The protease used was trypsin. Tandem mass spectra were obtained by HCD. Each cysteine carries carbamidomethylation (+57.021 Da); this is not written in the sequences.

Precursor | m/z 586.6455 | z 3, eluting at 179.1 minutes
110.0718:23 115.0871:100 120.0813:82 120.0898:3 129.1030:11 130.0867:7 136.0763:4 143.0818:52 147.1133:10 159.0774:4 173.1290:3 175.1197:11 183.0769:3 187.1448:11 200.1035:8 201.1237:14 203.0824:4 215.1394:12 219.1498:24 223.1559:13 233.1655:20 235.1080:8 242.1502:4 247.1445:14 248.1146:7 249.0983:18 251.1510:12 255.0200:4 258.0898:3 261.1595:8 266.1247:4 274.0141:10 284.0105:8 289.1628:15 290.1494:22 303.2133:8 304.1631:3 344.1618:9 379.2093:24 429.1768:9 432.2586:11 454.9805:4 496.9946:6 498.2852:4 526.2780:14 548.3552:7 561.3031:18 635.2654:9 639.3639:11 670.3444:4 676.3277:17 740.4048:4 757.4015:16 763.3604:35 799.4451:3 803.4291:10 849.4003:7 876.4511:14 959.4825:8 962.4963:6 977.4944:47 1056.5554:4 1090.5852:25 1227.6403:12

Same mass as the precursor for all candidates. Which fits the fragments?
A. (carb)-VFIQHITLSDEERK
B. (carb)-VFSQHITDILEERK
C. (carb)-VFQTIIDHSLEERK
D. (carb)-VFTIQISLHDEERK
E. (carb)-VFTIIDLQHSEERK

A.

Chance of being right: 0.99
Peak assignments:
110.0718,imm H
115.0871,a1
120.0813,imm F
129.1030,y1-H2O
130.0867,y1-NH3
143.0818,b1
147.1133,y1
173.1290,int. LS-CO
187.1448,int. IT-CO
201.1237,int. LS
215.1394,int. IT
223.1559,int. HI-CO
233.1655,int. FI-CO
242.1502,int. IQ
251.1510,int. HI
261.1595,int. FI
266.1247,int. QH
290.1494,b2
303.2133,y2
379.2093,int. IQH
432.2586,y3
498.2852,b8²⁺
526.2780,int. FIQH
561.3031,y4
676.3277,y5
763.3604,y6
876.4511,y7
959.4825,y8-H2O
977.4944,y8
1090.5852,y9
1227.6403,y10